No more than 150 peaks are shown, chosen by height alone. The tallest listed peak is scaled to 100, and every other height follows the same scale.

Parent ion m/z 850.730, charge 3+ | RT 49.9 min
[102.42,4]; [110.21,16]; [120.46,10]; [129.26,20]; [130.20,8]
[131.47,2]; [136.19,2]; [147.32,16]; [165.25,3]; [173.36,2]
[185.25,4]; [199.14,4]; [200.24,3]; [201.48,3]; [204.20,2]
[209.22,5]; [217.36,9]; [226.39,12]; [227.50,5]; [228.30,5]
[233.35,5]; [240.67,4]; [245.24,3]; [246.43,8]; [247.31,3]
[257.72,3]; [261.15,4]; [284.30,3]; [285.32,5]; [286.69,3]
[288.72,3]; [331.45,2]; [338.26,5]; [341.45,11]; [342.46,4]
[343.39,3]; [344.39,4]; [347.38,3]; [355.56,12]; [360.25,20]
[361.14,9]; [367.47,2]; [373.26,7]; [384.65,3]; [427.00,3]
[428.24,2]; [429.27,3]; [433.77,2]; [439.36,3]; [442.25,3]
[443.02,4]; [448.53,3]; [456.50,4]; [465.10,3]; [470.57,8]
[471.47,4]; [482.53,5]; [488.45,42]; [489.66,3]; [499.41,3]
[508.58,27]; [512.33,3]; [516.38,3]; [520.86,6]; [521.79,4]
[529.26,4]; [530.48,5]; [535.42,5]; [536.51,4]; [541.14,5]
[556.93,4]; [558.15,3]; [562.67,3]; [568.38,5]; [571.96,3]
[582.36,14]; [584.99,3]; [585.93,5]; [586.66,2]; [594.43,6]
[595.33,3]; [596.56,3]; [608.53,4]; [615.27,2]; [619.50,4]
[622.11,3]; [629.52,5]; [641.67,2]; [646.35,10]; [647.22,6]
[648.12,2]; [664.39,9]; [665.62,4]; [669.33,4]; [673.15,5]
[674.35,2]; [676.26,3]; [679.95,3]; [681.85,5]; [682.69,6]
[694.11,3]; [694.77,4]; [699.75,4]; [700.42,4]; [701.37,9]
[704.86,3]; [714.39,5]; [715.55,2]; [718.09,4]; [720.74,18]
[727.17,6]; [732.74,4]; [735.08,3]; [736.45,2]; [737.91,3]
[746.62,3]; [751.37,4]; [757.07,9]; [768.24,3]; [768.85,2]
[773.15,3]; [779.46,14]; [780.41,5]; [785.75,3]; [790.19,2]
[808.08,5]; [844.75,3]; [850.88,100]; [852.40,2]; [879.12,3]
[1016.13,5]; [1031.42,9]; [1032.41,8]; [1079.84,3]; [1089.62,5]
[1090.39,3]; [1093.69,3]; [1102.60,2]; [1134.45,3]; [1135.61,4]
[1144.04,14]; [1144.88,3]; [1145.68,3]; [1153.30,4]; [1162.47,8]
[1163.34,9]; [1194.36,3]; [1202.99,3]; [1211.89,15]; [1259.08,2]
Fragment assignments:
- y1 +K, 147.32
- y2 +V, 246.43
- y3 +T, 347.38
- y4 +T, 448.53
- y5 +S, 535.42
- y6 +E, 664.39
- y7 +D, 779.46
- y9^2+ +HV, 508.58
- y13^2+, 746.62
- b2 +KP, 226.39
- b3 +F, 373.26
- b4 +D, 488.45
- b6 +PE, 714.39
- b10^2+, 594.43
- b12^2+ +AE, 694.77
- b13^2+ +F, 768.24
- y1-H2O, 129.26
- y2-H2O, 228.30
- y10-NH3, 1145.68
- y11^2+ or y6-H2O, 646.35
- y20^2+ or y10, 1162.47
- precursor-H2O^3+, 844.75
- immonium H, 110.21
- b6 13C, 715.55
- y7 13C, 780.41
Peptide call: KPFDPENTEEAEFHVDESTTVK with an M+1 precursor
ID confidence: 80%
Observed mass: 2549.168 Da (M+1 peak)

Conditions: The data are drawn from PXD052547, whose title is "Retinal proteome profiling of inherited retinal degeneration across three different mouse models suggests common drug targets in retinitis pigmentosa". The sample analysed here came from Mus musculus. The sample: material: retina; genotype: RhoP23H/WT heterozygous; health: retinitis pigmentosa model (autosomal dominant). Digestion of the proteins employed trypsin. Fragment spectra were generated by HCD and measured on Orbitrap Fusion Lumos. Expect fragment mass errors of up to 0.5 m/z.